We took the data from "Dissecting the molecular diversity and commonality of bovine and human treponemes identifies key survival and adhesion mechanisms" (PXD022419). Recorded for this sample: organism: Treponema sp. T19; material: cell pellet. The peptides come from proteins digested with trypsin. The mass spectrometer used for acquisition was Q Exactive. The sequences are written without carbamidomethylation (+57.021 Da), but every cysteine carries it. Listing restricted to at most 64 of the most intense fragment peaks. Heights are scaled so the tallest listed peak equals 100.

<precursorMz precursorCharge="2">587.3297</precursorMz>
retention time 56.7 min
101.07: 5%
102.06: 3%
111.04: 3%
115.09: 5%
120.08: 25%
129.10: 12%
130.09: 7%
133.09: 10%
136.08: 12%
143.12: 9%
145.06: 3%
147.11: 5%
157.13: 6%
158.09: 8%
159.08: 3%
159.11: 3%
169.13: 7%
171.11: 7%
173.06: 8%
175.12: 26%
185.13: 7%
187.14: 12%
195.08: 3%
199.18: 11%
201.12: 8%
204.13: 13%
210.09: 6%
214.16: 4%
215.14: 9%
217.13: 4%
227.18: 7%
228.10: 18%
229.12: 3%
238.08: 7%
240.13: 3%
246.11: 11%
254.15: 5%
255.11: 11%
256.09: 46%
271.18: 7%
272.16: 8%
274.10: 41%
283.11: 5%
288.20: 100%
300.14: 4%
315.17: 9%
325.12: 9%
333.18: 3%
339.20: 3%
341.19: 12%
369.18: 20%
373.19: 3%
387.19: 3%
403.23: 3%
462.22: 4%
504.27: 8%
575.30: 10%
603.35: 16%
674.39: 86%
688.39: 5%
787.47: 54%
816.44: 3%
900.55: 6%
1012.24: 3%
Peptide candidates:
1. DGTLIAVTDLR	firm, 99%
Formula: C50H88N14O18; Mass error: +4.0 ppm; Share of listed intensity explained: 70%; From protein: exo-alpha-sialidase (HMPREF9195_01908, A0AA87TG14); Location: 301-311; Order not shown by the fragments: D1-G2
Peak annotations: 288.20: y2; 674.39: y6; 787.47: y7; 256.09: b3-H2O; 274.10: b3; 175.12: y1; 369.18: b4-H2O; 603.35: y5; 187.14: int TL-CO; 246.11: a3; 199.18: int LI-CO; 215.14: int TL; 143.12: int AV-CO; 158.09: y1-NH3; 173.06: b2; 201.12: int VT; 272.16: int GTL; 504.27: y4; 271.18: y2-NH3; 227.18: int LI; 171.11: int AV; 185.13: int IA; 157.13: int IA-CO; 900.55: y8; 254.15: int GTL-H2O; 159.08: int GT; 145.06: a2; 387.19: b4; 229.12: int DL; 403.23: y3